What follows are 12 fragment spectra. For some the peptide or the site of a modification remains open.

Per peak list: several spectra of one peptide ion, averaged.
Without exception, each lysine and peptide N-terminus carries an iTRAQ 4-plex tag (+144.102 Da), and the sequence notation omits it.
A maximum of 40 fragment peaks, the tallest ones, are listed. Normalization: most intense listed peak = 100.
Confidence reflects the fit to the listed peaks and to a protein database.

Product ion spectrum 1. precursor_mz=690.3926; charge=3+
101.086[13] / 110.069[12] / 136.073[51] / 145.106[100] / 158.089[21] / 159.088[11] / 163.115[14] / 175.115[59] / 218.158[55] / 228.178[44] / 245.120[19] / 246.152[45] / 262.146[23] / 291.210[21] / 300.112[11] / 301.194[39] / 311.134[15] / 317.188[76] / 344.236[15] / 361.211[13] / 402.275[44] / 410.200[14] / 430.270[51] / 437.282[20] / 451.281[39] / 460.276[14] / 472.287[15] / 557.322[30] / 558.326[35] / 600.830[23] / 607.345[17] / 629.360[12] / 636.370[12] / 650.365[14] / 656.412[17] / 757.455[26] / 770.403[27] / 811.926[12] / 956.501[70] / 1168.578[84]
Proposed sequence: TAIQAKPDSVYFVVSR - 99%
Theoretical neutral mass: 2068.1561 Da | Intensity explained: 81%
Ion assignments:
mz,ion
136.073,immonium Y
145.106,tag ion
158.089,y1-17
175.115,y1
218.158,a1
245.120,y2-17
246.152,b1
262.146,y2
300.112,int(PDS)
311.134,int(YF)
317.188,b2
344.236,int(AK)
361.211,y3
402.275,a3
410.200,int(VYF)
430.270,b3
451.281,b6^2
460.276,y4
472.287,int(QAK)
557.322,b8^2
558.326,b4
600.830,b9^2
607.345,y5
629.360,b5
650.365,b10^2
770.403,y6
811.926,y13-17^2
956.501,y8
1168.578,y10

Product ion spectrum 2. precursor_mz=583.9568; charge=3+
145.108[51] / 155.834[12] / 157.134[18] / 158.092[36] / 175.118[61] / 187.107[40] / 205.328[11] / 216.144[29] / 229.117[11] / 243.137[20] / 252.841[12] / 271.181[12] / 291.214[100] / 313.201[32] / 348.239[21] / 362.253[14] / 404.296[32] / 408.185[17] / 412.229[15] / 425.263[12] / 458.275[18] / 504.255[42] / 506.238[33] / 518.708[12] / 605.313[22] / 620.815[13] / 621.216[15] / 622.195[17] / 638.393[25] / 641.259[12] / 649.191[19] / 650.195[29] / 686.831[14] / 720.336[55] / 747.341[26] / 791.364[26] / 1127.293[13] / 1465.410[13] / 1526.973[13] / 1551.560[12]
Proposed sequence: TMEVDAVIGADGANSR - 90%
Theoretical neutral mass: 1748.8485 Da | Intensity explained: 36%
Ion assignments:
mz,ion
145.108,tag ion
158.092,y1-17
175.118,y1
504.255,y5
506.238,b3
605.313,b4
720.336,b5
747.341,y8
791.364,b6

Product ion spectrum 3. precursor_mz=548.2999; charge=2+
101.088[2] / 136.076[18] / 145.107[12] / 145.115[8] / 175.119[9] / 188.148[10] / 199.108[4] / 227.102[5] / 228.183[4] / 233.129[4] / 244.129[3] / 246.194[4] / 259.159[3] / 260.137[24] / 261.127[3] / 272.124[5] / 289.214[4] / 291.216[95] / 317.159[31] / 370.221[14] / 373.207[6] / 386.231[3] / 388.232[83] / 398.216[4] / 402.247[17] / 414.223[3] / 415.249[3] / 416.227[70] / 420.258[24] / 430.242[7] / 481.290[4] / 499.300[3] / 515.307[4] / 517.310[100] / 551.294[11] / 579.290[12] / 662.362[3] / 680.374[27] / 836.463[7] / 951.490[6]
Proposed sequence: DGVYPEK - 99%
Theoretical neutral mass: 1094.5852 Da | Intensity explained: 84%
Ion assignments:
mz,ion
136.076,immonium Y
145.107,tag ion
199.108,int(PE-28)
227.102,int(PE)
233.129,int(YP-28)
260.137,b1
261.127,int(YP)
291.216,y1
317.159,b2
388.232,a3
398.216,b3-18
402.247,y2-18
416.227,b3
420.258,y2
499.300,y3-18
517.310,y3
551.294,a4
579.290,b4
662.362,y4-18
680.374,y4
836.463,y6

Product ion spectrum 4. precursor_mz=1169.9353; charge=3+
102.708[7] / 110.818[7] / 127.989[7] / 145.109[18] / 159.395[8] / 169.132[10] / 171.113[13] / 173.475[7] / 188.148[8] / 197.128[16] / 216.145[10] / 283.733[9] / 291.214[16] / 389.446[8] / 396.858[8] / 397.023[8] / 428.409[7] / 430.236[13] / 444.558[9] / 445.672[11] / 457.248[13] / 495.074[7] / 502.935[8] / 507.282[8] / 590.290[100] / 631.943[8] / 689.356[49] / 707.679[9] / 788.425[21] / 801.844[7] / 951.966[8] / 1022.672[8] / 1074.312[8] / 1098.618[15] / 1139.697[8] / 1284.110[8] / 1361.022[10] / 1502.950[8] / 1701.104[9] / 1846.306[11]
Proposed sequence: ATGTDVVAAVEEQDSTPVVAEDKETVASEK - 60%
Ion assignments:
mz,ion
145.109,tag ion
169.132,int(PV-28)
171.113,int(VA)
188.148,a1
197.128,int(PV)
216.145,b1
291.214,y1
457.248,b4-18
507.282,y3
590.290,b5
689.356,b6
788.425,b7

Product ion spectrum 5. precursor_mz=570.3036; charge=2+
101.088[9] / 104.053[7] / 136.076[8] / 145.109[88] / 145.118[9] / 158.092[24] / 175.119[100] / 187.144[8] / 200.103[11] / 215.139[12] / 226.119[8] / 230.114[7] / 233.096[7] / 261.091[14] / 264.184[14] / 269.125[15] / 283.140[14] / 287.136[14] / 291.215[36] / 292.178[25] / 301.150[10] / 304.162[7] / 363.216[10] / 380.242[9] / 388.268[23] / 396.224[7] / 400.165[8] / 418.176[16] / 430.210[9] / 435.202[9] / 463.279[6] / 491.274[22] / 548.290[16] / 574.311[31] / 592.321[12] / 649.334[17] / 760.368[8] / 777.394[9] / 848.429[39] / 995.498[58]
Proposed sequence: FAQTLMER - 99%
Theoretical neutral mass: 1138.5927 Da | Intensity explained: 74%
Ion assignments:
mz,ion
104.053,immonium M
145.109,tag ion
158.092,y1-17
175.119,y1
187.144,int(TL-28)
200.103,int(AQ)
215.139,int(TL)
230.114,int(QT)
233.096,int(ME-28)
261.091,int(ME)
264.184,a1
283.140,int(AQT-18)
287.136,y2-17
292.178,b1
301.150,int(AQT)
304.162,y2
363.216,b2
418.176,y3-17
435.202,y3
463.279,a3
491.274,b3
548.290,y4
574.311,b4-18
592.321,b4
649.334,y5
760.368,y6-17
777.394,y6
848.429,y7

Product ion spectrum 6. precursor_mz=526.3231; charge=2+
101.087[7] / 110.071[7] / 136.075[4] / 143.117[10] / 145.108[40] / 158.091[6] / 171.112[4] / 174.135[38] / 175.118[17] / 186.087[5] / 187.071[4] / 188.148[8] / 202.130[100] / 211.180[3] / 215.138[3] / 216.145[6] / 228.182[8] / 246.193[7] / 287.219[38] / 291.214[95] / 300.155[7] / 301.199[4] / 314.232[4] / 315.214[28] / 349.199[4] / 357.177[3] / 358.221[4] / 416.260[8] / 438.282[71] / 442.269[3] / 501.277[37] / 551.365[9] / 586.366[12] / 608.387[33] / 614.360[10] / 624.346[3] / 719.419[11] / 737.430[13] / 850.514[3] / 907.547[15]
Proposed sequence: GIEGLFK - 99%
Theoretical neutral mass: 1050.6317 Da | Intensity explained: 83%
Ion assignments:
mz,ion
143.117,int(GL-28)
145.108,tag ion
171.112,int(GL)
174.135,a1
187.071,int(EG)
202.130,b1
287.219,a2
291.214,y1
300.155,int(IEG)
315.214,b2
416.260,a3
438.282,y2
501.277,b4
551.365,y3
586.366,a5
608.387,y4
614.360,b5
719.419,y5-18
737.430,y5
850.514,y6

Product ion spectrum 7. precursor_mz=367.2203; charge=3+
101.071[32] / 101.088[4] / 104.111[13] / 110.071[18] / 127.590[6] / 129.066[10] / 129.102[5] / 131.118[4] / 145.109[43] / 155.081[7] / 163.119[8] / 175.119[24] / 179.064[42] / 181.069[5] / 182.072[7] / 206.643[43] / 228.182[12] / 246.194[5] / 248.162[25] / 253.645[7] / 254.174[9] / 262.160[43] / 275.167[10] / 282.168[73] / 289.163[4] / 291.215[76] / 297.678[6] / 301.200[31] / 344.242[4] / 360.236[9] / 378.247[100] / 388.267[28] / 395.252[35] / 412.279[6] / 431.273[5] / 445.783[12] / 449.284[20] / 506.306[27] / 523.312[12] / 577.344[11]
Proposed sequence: HIQAGASK - 99%
Theoretical neutral mass: 1098.6389 Da | Intensity explained: 64%
Ion assignments:
mz,ion
101.071,immonium Q
110.071,immonium H
129.066,int(AG)
145.109,tag ion
253.645,b3-17^2
254.174,a1
262.160,b3^2
282.168,b1
289.163,b4-17^2
291.215,y1
297.678,b4^2
360.236,y2-18
378.247,y2
395.252,b2
431.273,y3-18
449.284,y3
506.306,y4
523.312,b3
577.344,y5

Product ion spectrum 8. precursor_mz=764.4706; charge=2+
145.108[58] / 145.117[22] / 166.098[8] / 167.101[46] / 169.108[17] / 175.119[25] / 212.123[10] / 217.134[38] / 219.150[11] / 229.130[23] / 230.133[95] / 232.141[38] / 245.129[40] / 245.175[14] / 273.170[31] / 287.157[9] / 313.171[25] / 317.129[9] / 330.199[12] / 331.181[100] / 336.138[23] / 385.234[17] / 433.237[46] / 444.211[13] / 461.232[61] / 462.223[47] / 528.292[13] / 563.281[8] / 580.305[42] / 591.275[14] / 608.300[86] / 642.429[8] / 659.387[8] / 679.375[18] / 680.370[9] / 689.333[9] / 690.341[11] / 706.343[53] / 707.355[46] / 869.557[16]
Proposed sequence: LSNSLVQAVALLR - 90%
Theoretical neutral mass: 1526.9266 Da | Intensity explained: 11%
Ion assignments:
mz,ion
145.108,tag ion
175.119,y1
528.292,b4-18
642.429,y6
659.387,b5
869.557,y8

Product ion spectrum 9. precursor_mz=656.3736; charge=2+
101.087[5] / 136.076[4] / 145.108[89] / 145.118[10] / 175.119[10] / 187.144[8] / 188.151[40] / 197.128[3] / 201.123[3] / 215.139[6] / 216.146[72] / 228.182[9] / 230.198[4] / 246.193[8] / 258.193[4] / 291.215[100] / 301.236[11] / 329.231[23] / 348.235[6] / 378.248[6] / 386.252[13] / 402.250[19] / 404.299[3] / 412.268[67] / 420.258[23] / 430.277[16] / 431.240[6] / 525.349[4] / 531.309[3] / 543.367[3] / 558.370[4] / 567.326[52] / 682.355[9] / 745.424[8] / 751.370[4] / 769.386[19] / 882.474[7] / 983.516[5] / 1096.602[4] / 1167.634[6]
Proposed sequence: ALTLSDFEK - 99%
Theoretical neutral mass: 1310.7326 Da | Intensity explained: 86%
Ion assignments:
mz,ion
145.108,tag ion
187.144,int(LT-28)
188.151,a1
197.128,int(LT-18)
201.123,int(LS)
215.139,int(LT)
216.146,b1
291.215,y1
301.236,a2
329.231,b2
402.250,y2-18
412.268,b3-18
420.258,y2
430.277,b3
525.349,b4-18
543.367,b4
567.326,y3
682.355,y4
745.424,b6
751.370,y5-18
769.386,y5
882.474,y6
983.516,y7
1096.602,y8

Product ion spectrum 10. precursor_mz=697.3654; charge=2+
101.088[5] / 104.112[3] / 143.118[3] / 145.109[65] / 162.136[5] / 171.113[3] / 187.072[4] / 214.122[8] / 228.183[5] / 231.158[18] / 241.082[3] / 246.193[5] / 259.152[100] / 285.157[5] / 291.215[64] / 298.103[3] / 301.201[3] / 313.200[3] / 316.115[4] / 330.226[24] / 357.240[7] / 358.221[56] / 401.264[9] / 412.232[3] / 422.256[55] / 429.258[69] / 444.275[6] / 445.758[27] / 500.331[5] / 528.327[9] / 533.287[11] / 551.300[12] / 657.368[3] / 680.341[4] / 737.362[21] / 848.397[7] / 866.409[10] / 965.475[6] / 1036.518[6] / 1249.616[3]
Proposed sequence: NVAVEGEEMK - 99%
Theoretical neutral mass: 1392.7163 Da | Intensity explained: 87%
Ion assignments:
mz,ion
143.118,int(VA-28)
145.109,tag ion
171.113,int(VA)
187.072,int(EG)
231.158,a1
259.152,b1
291.215,y1
298.103,int(EGE-18)
316.115,int(EGE)
330.226,a2
358.221,b2
401.264,a3
412.232,b3-17
422.256,y2
429.258,b3
500.331,a4
528.327,b4
533.287,y3-18
551.300,y3
657.368,b5
680.341,y4
737.362,y5
848.397,y6-18
866.409,y6
965.475,y7
1036.518,y8

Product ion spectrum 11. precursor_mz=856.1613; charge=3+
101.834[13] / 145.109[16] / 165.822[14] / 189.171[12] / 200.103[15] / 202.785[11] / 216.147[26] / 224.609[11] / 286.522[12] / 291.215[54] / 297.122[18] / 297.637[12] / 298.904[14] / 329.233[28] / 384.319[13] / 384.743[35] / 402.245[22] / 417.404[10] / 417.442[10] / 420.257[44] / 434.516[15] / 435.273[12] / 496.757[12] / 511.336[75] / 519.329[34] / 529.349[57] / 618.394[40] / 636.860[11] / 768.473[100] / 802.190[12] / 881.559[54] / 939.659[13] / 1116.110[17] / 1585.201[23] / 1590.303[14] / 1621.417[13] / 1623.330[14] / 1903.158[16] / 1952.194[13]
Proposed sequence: ALLSPAALIAQNAGVEGEVVVEK - 90%
Theoretical neutral mass: 2565.4621 Da | Intensity explained: 60%
Ion assignments:
mz,ion
145.109,tag ion
200.103,int(AQ)
216.147,b1
291.215,y1
329.233,b2
402.245,y2-18
420.257,y2
511.336,b4-18
519.329,y3
529.349,b4
618.394,y4
768.473,b7
881.559,b8

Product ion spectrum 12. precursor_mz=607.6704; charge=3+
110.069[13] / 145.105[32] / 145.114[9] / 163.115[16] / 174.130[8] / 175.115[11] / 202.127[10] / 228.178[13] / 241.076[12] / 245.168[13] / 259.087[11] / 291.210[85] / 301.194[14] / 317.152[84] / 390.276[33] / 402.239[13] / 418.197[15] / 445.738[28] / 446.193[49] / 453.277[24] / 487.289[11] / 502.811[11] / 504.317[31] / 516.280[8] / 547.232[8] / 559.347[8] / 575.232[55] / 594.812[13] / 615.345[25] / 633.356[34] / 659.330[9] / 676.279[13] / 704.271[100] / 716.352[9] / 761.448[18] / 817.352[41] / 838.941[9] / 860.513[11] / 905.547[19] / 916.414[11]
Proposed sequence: GDEEELVKENVK - 99%
Theoretical neutral mass: 1819.9893 Da | Intensity explained: 83%
Ion assignments:
mz,ion
145.105,tag ion
174.130,a1
202.127,b1
241.076,int(EE-18)
259.087,int(EE)
291.210,y1
317.152,b2
390.276,y2
402.239,int(KE)
418.197,a3
446.193,b3
453.277,y5^2
487.289,y3-17
502.811,y6^2
504.317,y3
516.280,int(KEN)
547.232,a4
559.347,y7^2
575.232,b4
594.812,b8^2
615.345,y4-18
633.356,y4
659.330,b9^2
676.279,a5
704.271,b5
716.352,b10^2
817.352,b6
905.547,y5
916.414,b7

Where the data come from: Species: Arabidopsis thaliana. Fragmentation: HCD.